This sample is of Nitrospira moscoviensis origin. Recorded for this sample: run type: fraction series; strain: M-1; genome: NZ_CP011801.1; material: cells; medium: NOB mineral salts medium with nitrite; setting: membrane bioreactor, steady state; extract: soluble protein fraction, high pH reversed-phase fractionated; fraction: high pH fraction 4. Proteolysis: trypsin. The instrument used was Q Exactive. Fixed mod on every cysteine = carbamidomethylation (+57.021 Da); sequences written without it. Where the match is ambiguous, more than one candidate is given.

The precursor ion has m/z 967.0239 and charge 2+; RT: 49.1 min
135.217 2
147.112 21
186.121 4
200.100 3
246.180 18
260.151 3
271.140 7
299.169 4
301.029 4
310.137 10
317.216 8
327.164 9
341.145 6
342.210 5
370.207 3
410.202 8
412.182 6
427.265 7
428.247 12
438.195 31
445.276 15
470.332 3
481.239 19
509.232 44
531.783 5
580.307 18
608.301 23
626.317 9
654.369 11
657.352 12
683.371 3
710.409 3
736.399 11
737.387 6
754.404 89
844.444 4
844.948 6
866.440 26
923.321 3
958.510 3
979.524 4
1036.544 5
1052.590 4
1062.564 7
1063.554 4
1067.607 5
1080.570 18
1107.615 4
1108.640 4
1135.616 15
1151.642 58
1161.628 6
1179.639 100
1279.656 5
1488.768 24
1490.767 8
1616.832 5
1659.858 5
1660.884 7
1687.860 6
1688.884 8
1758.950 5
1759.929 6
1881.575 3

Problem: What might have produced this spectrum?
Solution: GVNVQRPDLTVPPDQAVK
Confidence: very strong

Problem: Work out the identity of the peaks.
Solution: 147.112 is y1; 200.100 is QA internal; 246.180 is y2; 271.140 is b3; 299.169 is QAV internal; 310.137 is PPD internal; 317.216 is y3; 341.145 is PDQ internal; 342.210 is a4; 370.207 is b4; 412.182 is PDQA internal; 427.265 is y4-H2O; 428.247 is y4-NH3; 438.195 is PPDQ internal; 445.276 is y4; 481.239 is b5-NH3; 509.232 is PPDQA internal; 531.783 is b10-H2O++; 608.301 is PPDQAV internal; 654.369 is b6; 657.352 is y6; 736.399 is y7-H2O; 737.387 is y7-NH3; 754.404 is y7; 844.444 is b16++; 844.948 is b16++ 13C; 866.440 is b8; 958.510 is precursor-NH3++; 979.524 is b9; 1062.564 is b10-H2O; 1063.554 is b10-NH3; 1067.607 is y10; 1080.570 is b10; 1151.642 is a11; 1161.628 is b11-H2O; 1179.639 is b11; 1488.768 is b14; 1616.832 is b15; 1687.860 is b16; 1758.950 is y16-H2O; 1759.929 is y16-NH3

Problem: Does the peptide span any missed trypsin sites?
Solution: No, none.

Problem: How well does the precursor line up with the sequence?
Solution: The calculated m/z is 967.0287, so the error is -5.0 ppm.

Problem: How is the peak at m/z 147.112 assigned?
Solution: The signal at m/z 147.112 corresponds to y1, namely the last residue (K), charge 1+.